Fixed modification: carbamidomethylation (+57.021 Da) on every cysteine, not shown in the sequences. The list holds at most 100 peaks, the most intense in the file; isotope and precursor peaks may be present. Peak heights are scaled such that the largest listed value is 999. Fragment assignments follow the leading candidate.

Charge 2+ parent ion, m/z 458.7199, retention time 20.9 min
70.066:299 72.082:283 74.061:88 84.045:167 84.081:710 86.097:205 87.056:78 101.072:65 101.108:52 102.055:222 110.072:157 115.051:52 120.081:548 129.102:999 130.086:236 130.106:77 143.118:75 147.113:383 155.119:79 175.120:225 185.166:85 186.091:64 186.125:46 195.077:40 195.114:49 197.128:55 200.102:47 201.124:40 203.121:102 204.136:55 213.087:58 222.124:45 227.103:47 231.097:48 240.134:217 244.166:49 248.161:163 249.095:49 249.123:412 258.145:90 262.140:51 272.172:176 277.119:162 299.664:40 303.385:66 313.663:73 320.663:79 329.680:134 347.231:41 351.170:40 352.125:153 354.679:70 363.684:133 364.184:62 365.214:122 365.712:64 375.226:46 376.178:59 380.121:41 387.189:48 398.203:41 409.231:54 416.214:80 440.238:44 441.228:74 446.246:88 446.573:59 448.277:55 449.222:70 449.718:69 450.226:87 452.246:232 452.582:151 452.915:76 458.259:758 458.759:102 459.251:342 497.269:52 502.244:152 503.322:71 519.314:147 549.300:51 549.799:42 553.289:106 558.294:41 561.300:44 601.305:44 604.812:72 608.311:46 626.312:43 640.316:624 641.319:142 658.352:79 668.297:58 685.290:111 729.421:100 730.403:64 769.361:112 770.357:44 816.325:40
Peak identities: 70.066 -> immonium P, 84.045 -> immonium E-18, 102.055 -> immonium E, 110.072 -> immonium H, 120.081 -> immonium F, 175.120 -> y1, 249.123 -> a2, 272.172 -> y2, 277.119 -> b2, 320.663 -> y6^2, 376.178 -> y7-18^2, 409.231 -> y3, 553.289 -> y5, 640.316 -> y6, 641.319 -> y6 isotope, 769.361 -> y7, 770.357 -> y7 isotope
Hits:
* FESGSHPR | 0.98
Chemical formula: C39H57N13O13
Precursor error: +5.9 ppm
Matched intensity: 27%
Cleavages seen: 6 of 7
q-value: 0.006
Protein: Guanylate cyclase soluble subunit alpha-2 (GUCY1A2, P33402)
Location: 647-654
Precursor neutral mass: 915.425 Da

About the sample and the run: Derived from Homo sapiens. Sample details: material: anti-Flag immunoprecipitate from whole-cell lysate; extract: Flag affinity pull-down, SDS-PAGE gel bands. Digestion: trypsin. Measured on Q Exactive HF (HCD).